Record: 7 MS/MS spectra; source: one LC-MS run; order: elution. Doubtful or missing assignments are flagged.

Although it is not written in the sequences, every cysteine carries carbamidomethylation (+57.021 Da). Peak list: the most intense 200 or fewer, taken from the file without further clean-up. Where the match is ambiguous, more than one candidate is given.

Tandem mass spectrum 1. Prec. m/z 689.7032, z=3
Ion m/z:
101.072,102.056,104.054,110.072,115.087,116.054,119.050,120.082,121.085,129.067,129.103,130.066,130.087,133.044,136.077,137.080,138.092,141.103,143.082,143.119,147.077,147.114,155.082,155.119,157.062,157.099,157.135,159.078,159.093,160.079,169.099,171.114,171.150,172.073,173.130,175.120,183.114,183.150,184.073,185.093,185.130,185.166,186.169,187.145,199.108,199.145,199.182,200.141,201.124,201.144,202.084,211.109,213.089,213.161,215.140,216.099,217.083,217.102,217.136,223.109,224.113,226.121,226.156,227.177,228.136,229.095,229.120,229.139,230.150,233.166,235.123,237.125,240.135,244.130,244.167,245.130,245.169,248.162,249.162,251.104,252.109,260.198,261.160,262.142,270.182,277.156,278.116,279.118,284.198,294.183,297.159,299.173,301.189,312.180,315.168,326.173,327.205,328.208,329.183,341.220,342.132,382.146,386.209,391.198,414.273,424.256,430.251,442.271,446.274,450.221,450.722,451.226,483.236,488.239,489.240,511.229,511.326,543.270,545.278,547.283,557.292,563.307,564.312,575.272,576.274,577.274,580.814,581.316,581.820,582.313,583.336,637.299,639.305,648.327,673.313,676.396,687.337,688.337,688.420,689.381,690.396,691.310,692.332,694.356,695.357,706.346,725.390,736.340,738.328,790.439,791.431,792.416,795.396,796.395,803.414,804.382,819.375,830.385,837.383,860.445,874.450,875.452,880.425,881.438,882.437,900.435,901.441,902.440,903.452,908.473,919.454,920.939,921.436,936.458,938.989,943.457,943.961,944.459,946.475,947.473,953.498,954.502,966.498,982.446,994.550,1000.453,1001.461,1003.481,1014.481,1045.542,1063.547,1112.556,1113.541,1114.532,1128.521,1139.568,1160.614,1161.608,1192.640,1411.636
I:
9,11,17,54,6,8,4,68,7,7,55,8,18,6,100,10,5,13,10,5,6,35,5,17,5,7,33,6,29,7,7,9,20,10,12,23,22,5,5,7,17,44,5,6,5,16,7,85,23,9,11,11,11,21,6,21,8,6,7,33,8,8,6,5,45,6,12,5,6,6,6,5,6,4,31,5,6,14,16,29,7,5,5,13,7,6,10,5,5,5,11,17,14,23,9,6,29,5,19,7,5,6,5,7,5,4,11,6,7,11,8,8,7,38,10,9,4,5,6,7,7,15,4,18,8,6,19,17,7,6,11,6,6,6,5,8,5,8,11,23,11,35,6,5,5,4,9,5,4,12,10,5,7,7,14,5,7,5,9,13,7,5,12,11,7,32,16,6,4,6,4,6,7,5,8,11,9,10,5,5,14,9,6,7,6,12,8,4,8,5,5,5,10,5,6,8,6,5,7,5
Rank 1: VINIALNSLNNPDLSPEDK selected as M+1
Confidence: 0.85
Intensity explained: 17%
Peak identities: 147.114: y1 | 262.142: y2 | 488.239: y4 | 575.272: y5 | 900.435: y8 | 1014.481: y9 | 1128.521: y10 | 213.161: b2 | 327.205: b3 | 511.326: b5 | 129.103: y1-H2O | 130.087: y1-NH3 | 244.130: y2-H2O | 185.166: a2 | 102.056: Imm-E | 186.169: a2 13C | 328.208: b3 13C | 489.240: y4 13C | 576.274: y5 13C | 577.274: y5 13C2 | 901.441: y8 13C | 902.440: y8 13C2

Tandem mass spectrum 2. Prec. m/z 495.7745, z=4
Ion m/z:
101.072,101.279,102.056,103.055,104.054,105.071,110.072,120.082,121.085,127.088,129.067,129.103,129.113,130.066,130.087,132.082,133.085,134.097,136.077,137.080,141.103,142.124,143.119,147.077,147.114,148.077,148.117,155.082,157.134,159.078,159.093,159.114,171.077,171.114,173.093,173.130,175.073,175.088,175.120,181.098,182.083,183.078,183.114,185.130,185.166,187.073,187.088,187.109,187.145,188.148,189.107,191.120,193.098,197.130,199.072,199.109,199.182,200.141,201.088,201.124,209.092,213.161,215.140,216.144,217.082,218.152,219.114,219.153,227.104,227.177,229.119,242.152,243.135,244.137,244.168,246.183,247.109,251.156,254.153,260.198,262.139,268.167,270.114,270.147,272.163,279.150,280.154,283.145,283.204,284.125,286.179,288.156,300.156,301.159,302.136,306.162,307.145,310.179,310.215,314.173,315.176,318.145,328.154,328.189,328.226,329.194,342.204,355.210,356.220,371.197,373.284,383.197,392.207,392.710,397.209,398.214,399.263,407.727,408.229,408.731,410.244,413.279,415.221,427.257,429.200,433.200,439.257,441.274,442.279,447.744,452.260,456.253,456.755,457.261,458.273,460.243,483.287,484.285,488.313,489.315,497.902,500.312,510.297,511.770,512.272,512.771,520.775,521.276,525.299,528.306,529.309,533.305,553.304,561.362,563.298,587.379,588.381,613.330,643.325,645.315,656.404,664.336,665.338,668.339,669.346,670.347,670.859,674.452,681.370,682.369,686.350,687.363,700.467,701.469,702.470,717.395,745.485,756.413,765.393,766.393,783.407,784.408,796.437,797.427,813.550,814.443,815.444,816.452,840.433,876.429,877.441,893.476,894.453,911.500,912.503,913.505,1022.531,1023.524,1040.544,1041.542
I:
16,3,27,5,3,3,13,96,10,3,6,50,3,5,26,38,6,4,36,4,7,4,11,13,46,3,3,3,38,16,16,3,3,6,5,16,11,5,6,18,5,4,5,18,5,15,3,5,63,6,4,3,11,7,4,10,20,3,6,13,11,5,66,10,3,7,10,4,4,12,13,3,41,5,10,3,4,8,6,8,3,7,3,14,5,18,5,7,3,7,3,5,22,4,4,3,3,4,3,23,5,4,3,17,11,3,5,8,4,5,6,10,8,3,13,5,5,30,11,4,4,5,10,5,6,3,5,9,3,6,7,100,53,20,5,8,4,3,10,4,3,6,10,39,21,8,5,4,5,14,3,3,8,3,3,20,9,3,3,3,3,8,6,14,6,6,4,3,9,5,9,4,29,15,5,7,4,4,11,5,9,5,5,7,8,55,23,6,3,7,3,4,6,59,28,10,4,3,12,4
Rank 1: TLLEAIDAIEPPTRPTDK
Confidence: 0.99
Intensity explained: 46%
Peak identities: 147.114: y1 | 262.139: y2 | 460.243: y4 | 717.395: y6 | 814.443: y7 | 407.727: y7^2+ | 911.500: y8 | 456.253: y8^2+ | 1040.544: y9 | 520.775: y9^2+ | 670.347: y12^2+ | 215.140: b2 | 328.226: b3 | 528.306: b5 | 756.413: b7 | 129.103: y1-H2O | 130.087: y1-NH3 | 173.093: y3-H2O^2+ | 796.437: y7-H2O | 797.427: y7-NH3 | 447.744: y8-NH3^2+ | 1022.531: y9-H2O | 511.770: y9-H2O^2+ | 197.130: b2-H2O | 310.215: b3-H2O | 439.257: b4-H2O | 510.297: b5-H2O | 187.145: a2 | 500.312: a5 | 300.156: internal AID | 314.173: internal LEA | 355.210: internal PTR | 356.220: internal LLE | 371.197: internal AIDA | 427.257: internal LLEA | 429.200: internal EAID | 668.339: internal PTRPTD | 102.056: Imm-E | 129.113: Imm-R | 148.117: y1 13C | 188.148: a2 13C | 216.144: b2 13C | 301.159: internal AID 13C | 315.176: internal LEA 13C | 408.229: y7^2+ 13C | 408.731: y7^2+ 13C2 | 456.755: y8^2+ 13C | 457.261: y8^2+ 13C2 | 512.272: y9-H2O^2+ 13C | 512.771: y9-H2O^2+ 13C2 | 521.276: y9^2+ 13C | 529.309: b5 13C | 669.346: internal PTRPTD 13C | 815.444: y7 13C | 816.452: y7 13C2 | 912.503: y8 13C | 913.505: y8 13C2 | 1041.542: y9 13C

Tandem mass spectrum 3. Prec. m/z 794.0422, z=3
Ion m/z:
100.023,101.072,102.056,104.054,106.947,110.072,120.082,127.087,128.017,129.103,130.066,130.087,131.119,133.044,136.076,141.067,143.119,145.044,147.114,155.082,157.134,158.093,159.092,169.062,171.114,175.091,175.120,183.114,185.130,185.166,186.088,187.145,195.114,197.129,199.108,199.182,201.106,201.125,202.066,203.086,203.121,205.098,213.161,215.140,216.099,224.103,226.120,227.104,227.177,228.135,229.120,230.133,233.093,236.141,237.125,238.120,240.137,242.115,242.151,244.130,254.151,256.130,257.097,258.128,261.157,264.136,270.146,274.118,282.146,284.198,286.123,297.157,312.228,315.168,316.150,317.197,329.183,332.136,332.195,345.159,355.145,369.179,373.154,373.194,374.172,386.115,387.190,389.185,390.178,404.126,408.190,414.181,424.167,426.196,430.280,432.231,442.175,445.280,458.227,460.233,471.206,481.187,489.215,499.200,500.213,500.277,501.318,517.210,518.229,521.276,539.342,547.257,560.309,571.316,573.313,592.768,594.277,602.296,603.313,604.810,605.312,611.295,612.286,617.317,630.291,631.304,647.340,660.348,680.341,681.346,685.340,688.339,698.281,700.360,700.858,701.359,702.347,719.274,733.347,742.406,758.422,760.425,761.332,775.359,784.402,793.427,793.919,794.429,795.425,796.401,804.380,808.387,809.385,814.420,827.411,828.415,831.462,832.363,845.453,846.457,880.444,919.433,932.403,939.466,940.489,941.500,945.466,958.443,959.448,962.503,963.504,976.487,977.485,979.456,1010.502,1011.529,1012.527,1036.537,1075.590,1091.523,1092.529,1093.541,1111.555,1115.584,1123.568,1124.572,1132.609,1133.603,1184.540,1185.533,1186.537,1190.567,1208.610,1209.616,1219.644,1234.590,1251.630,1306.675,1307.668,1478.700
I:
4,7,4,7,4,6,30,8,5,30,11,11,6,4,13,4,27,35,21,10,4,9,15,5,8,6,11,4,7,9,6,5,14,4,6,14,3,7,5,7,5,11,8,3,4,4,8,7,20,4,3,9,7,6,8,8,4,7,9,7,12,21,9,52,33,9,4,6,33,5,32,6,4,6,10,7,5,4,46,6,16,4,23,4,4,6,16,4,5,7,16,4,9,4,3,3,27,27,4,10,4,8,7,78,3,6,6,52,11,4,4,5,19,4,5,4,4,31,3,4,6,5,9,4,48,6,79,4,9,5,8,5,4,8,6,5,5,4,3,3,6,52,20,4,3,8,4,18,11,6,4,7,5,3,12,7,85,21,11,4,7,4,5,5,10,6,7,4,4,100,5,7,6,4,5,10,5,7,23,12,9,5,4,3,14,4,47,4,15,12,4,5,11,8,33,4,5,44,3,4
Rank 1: AMEIKDDEWAVDMSQEAIAAR selected as M+1
Confidence: 0.85
Intensity explained: 7%
Peak identities: 175.120: y1 | 317.197: y3 | 430.280: y4 | 501.318: y5 | 758.422: y7 | 845.453: y8 | 976.487: y9 | 1091.523: y10 | 203.086: b2 | 573.313: b5 | 688.339: b6 | 932.403: b8 | 158.093: y1-NH3 | 959.448: y17-NH3^2+ | 175.091: a2 | 660.348: a6 | 101.072: Imm-Q | 102.056: Imm-E | 104.054: Imm-M | 159.092: Imm-W | 846.457: y8 13C | 977.485: y9 13C | 1092.529: y10 13C | 1093.541: y10 13C2

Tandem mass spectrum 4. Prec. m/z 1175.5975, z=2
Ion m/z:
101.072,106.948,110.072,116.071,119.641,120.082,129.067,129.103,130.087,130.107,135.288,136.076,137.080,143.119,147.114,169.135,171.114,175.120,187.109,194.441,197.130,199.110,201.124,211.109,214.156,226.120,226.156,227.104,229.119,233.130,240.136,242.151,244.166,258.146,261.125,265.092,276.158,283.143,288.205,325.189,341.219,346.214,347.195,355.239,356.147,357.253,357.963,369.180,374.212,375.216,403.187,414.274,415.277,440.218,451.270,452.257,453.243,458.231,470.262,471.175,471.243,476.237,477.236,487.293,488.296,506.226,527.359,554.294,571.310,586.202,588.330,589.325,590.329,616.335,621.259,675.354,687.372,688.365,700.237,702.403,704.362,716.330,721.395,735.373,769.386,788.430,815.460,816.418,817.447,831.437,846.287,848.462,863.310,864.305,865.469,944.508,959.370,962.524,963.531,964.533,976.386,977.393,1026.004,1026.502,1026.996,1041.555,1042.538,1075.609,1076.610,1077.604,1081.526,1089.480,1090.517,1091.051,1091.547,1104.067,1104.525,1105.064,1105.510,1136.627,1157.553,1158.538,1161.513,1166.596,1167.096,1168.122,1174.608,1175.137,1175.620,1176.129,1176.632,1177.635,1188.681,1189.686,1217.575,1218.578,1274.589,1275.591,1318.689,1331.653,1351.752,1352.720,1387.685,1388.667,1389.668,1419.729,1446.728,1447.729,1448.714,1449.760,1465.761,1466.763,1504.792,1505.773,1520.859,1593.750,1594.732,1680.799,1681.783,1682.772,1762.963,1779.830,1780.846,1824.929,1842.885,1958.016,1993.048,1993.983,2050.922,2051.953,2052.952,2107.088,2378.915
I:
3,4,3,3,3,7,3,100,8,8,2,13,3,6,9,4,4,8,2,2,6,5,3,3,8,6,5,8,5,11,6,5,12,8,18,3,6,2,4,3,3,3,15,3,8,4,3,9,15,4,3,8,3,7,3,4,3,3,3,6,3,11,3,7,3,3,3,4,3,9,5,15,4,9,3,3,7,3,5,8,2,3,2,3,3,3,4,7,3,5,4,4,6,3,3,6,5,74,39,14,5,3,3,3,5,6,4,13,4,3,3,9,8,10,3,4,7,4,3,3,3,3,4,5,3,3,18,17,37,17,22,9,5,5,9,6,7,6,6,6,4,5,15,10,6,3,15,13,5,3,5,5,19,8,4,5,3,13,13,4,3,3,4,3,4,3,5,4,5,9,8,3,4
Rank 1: AVKPEEDDNYLIPYILEAEK selected as M+1
Confidence: 0.85
Intensity explained: 42%
Peak identities: 147.114: y1 | 276.158: y2 | 347.195: y3 | 476.237: y4 | 589.325: y5 | 702.403: y6 | 865.469: y7 | 962.524: y8 | 1075.609: y9 | 1188.681: y10 | 1351.752: y11 | 1026.004: y17^2+ | 171.114: b2 | 769.386: b7 | 1161.513: b10 | 1274.589: b11 | 1387.685: b12 | 129.103: y1-H2O | 130.087: y1-NH3 | 258.146: y2-H2O | 458.231: y4-H2O | 571.310: y5-H2O | 944.508: y8-H2O | 1081.526: y18-NH3^2+ | 143.119: a2 | 1166.596: precursor-NH3^2+ | 356.147: internal PEE | 374.212: internal IPY | 471.175: internal PEED | 487.293: internal YLIP | 506.226: internal DNYL | 586.202: internal PEEDD | 616.335: internal PYILE | 687.372: internal PYILEA | 136.076: Imm-Y | 130.107: y1-H2O 13C | 137.080: Imm-Y 13C | 375.216: internal IPY 13C | 477.236: y4 13C | 488.296: internal YLIP 13C | 590.329: y5 13C | 963.531: y8 13C | 964.533: y8 13C2 | 1026.502: y17^2+ 13C | 1026.996: y17^2+ 13C2 | 1076.610: y9 13C | 1077.604: y9 13C2 | 1167.096: precursor-NH3^2+ 13C | 1189.686: y10 13C | 1275.591: b11 13C

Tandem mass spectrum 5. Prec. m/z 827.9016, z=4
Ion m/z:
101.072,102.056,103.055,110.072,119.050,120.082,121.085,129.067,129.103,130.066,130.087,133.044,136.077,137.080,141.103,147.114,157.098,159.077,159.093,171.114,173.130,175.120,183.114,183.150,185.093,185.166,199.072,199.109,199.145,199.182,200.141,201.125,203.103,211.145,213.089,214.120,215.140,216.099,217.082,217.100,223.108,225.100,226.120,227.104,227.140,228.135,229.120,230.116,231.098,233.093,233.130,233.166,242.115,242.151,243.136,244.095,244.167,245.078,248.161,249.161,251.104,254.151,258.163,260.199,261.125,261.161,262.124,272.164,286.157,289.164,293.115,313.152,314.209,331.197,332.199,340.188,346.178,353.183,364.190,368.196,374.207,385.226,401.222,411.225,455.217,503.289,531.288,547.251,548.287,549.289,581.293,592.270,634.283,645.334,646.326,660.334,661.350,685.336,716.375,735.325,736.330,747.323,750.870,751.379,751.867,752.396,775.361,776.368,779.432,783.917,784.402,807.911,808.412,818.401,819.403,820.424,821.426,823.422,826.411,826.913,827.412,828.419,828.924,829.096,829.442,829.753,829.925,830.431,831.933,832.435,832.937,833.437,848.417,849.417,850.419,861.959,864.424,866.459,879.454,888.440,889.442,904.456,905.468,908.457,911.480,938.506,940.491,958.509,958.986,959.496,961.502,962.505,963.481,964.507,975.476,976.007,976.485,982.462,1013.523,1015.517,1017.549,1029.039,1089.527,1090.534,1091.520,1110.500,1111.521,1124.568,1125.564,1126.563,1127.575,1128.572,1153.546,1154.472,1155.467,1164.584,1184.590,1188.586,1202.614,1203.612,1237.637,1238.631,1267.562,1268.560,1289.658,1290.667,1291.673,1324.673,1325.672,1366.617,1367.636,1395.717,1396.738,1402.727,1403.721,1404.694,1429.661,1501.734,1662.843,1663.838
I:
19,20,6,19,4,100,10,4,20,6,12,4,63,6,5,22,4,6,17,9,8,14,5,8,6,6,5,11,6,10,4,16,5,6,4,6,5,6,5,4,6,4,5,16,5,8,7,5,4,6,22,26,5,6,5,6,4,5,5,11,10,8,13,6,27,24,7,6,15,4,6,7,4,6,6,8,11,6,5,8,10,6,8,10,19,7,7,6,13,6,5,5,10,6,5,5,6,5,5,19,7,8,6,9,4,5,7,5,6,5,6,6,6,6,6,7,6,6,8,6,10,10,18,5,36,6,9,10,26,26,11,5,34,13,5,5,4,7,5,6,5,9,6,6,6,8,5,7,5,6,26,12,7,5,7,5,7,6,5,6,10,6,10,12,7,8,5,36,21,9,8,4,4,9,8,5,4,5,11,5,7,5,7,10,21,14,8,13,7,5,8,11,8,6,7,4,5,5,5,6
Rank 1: YSLPELDYEFSATEPYISGQINEIHYTK selected as M+1
Confidence: 0.90
Intensity explained: 34%
Peak identities: 147.114: y1 | 248.161: y2 | 411.225: y3 | 548.287: y4 | 904.456: y7 | 1017.549: y8 | 1202.614: y10 | 1289.658: y11 | 645.334: y11^2+ | 1402.727: y12 | 1662.843: y14 | 831.933: y14^2+ | 251.104: b2 | 364.190: b3 | 818.401: b7 | 1110.500: b9 | 129.103: y1-H2O | 130.087: y1-NH3 | 1184.590: y10-H2O | 823.422: y14-NH3^2+ | 1090.534: y19-H2O^2+ | 233.093: b2-H2O | 346.178: b3-H2O | 223.108: a2 | 340.188: internal LPE | 374.207: internal PYI | 455.217: internal PELD | 646.326: internal PYISGQ | 747.323: internal PELDYE | 101.072: Imm-Q | 102.056: Imm-E | 110.072: Imm-H | 120.082: Imm-F | 136.077: Imm-Y | 121.085: Imm-F 13C | 137.080: Imm-Y 13C | 549.289: y4 13C | 819.403: b7 13C | 832.435: y14^2+ 13C | 832.937: y14^2+ 13C2 | 833.437: y14^2+ 13C3 | 1203.612: y10 13C | 1290.667: y11 13C | 1291.673: y11 13C2 | 1403.721: y12 13C | 1663.838: y14 13C

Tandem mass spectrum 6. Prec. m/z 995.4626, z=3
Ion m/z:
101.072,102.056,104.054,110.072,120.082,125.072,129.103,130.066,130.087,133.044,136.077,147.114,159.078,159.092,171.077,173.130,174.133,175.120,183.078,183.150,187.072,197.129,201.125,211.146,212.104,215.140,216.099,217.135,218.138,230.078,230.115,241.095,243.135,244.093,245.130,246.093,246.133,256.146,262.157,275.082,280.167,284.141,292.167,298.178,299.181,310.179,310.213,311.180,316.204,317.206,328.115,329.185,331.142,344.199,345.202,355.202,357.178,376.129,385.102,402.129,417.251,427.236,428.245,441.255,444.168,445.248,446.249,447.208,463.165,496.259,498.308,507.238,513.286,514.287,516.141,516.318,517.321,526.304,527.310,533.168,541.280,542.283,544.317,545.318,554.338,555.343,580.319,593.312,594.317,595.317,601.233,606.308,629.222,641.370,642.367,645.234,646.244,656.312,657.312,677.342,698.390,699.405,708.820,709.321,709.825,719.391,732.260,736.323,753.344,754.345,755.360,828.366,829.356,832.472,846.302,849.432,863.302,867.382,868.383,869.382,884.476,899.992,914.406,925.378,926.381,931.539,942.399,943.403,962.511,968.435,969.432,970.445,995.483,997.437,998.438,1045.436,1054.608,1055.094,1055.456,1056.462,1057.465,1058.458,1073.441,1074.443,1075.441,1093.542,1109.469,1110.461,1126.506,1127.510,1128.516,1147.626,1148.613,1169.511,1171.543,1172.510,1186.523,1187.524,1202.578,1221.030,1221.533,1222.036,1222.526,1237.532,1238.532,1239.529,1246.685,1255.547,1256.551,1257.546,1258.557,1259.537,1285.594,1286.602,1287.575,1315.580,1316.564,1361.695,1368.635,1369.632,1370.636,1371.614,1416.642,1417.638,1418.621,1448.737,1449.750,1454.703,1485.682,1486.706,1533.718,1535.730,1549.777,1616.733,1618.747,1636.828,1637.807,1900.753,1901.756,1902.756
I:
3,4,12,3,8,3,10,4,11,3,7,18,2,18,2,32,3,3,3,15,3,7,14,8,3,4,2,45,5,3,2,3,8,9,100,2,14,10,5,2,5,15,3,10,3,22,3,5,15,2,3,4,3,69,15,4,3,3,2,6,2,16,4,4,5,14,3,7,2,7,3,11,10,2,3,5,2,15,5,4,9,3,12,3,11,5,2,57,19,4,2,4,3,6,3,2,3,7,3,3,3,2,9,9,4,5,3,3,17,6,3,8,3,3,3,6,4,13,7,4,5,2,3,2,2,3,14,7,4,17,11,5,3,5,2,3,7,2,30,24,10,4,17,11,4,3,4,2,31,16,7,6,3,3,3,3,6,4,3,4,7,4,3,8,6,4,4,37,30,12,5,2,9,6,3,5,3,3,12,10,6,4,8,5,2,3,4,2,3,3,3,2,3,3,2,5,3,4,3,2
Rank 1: TVPFVPISGWN[Deamidated]GDNMIEASTNCPWYK
Confidence: 0.75
Alternatives: TVPFVPISGWNGDN[Deamidated]MIEASTNCPWYK [0.15]
The fragments leave the site open.
Peak identities (best match): 147.114: y1 | 310.179: y2 | 496.259: y3 | 593.312: y4 | 753.344: y5 | 867.382: y6 | 968.435: y7 | 1126.506: y9 | 1255.547: y10 | 1368.635: y11 | 1172.510: y20^2+ | 1221.030: y21^2+ | 201.125: b2 | 298.178: b3 | 445.248: b4 | 544.317: b5 | 641.370: b6 | 129.103: y1-H2O | 130.087: y1-NH3 | 292.167: y2-H2O | 736.323: y5-NH3 | 1109.469: y9-NH3 | 1237.532: y10-H2O | 280.167: b3-H2O | 427.236: b4-H2O | 526.304: b5-H2O | 173.130: a2 | 417.251: a4 | 516.318: a5 | 159.078: internal AS | 183.150: internal PI-CO | 197.129: internal VP | 211.146: internal PI | 215.140: internal IE-CO | 216.099: internal TN | 217.135: internal PF-CO | 230.078: internal DN | 243.135: internal IE | 245.130: internal PF | 246.093: internal NM | 256.146: internal PW-CO | 275.082: internal NC | 284.141: internal PW | 310.213: internal VPI | 331.142: internal SGW | 344.199: internal VPF | 355.202: internal PISG | 376.129: internal TNC | 402.129: internal N[Deamidated]GDN | 441.255: internal PFVP | 447.208: internal PWY | 463.165: internal STNC | 541.280: internal PISGW | 554.338: internal PFVPI | 656.312: internal PISGWN[Deamidated] | 102.056: Imm-E | 104.054: Imm-M | 120.082: Imm-F | 133.044: Imm-C(cam) | 136.077: Imm-Y | 159.092: Imm-W | 174.133: a2 13C | 218.138: internal PF-CO 13C | 246.133: internal PF 13C | 299.181: b3 13C | 311.180: y2 13C | 345.202: internal VPF 13C | 446.249: b4 13C | 517.321: a5 13C | 527.310: b5-H2O 13C | 542.283: internal PISGW 13C | 545.318: b5 13C | 555.343: internal PFVPI 13C | 594.317: y4 13C | 595.317: y4 13C2 | 642.367: b6 13C | 657.312: internal PISGWN[Deamidated] 13C | 754.345: y5 13C | 868.383: y6 13C | 869.382: y6 13C2 | 969.432: y7 13C | 1127.510: y9 13C | 1128.516: y9 13C2 | 1221.533: y21^2+ 13C | 1222.036: y21^2+ 13C2 | 1238.532: y10-H2O 13C | 1239.529: y10-H2O 13C2 | 1256.551: y10 13C | 1257.546: y10 13C2 | 1258.557: y10 13C3 | 1369.632: y11 13C | 1370.636: y11 13C2

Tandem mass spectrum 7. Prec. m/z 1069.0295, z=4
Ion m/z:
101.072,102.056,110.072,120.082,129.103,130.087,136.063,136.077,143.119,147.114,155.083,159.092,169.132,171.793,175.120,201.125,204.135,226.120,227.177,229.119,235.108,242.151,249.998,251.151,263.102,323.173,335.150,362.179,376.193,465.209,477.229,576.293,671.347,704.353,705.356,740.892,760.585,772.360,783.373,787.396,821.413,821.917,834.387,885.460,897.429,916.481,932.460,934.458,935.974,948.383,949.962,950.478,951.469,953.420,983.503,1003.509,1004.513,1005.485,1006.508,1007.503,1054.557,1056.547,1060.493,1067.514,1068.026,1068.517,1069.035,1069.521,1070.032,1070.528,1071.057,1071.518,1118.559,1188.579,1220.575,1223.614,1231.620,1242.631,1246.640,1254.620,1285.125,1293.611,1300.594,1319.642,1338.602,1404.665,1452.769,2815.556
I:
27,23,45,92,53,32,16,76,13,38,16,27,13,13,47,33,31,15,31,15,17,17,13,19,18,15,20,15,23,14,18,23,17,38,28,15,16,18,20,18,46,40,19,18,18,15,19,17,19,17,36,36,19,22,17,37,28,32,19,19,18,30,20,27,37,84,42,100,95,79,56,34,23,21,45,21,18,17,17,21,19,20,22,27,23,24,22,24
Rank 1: IHEGVTMEISSTQKDELIVSGNSLEAVSQ[Deamidated]NAADIQQICR selected as M+1
Confidence: 0.55
Alternatives: IHEGVTMEISSTQKDELIVSGN[Deamidated]SLEAVSQNAADIQQICR selected as M+1 [0.20]; IHEGVTMEISSTQKDELIVSGNSLEAVSQN[Deamidated]AADIQQICR selected as M+1 [0.05]
Peak identities (best match): 175.120: y1 | 335.150: y2 | 576.293: y4 | 704.353: y5 | 932.460: y7 | 1003.509: y8 | 1188.579: y10 | 1404.665: y12 | 251.151: b2 | 897.429: b8 | 949.962: b17^2+ | 1006.508: b18^2+ | 671.347: b18^3+ | 1285.125: b24^2+ | 1056.547: y9-H2O | 1300.594: y11-NH3 | 362.179: b3-H2O | 101.072: Imm-Q | 102.056: Imm-E | 110.072: Imm-H | 705.356: y5 13C | 1004.513: y8 13C

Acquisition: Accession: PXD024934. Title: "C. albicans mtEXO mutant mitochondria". The analysed material came from Candida albicans. Sample details: material: isolated mitochondria; extract: FASP trypsin digest. The peptides result from digestion with trypsin. Instrument: LTQ Orbitrap Elite; fragmentation: HCD.